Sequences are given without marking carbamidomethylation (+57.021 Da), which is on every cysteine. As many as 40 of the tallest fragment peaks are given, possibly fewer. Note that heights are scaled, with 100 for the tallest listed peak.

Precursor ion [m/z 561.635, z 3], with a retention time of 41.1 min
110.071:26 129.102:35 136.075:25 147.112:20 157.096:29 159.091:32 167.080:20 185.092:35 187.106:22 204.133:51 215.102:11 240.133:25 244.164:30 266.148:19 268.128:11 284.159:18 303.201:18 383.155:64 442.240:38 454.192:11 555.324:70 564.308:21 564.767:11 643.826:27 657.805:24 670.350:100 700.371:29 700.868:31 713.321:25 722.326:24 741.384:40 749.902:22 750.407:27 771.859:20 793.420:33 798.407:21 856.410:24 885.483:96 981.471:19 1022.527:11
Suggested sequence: PSVIYTHPEVAWVGK, very strong, 99%
Mods: none; Formula: C80H119N19O21; Monoisotopic mass: 1681.8828 Da; Matched intensity: 56%; Cleavages seen: 9 of 14; Source protein: Dihydrolipoyl dehydrogenase, mitochondrial (DLD, P09622); Species: Homo sapiens; Residues whose order the peaks leave open: Y5-T6, P8-W12
Peak identities: 110.071 (immonium H), 129.102 (y(1)-H2O), 136.075 (immonium Y), 147.112 (y(1)), 157.096 (a(2)), 159.091 (immonium W), 167.080 (b(2)-H2O), 185.092 (b(2)), 187.106 (y(2)-NH3), 204.133 (y(2)), 266.148 (b(3)-H2O), 284.159 (b(3)), 303.201 (y(3)), 643.826 (y(11)(2+)), 700.371 (y(12)(2+)), 700.868 (y(12)(2+) iso1), 741.384 (y(13)-NH3(2+)), 749.902 (y(13)(2+)), 750.407 (y(13)(2+) iso1), 793.420 (y(14)(2+)), 798.407 (b(7)), 885.483 (y(8)), 1022.527 (y(9))

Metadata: The specimen is from Homo sapiens. Ions fragmented via HCD.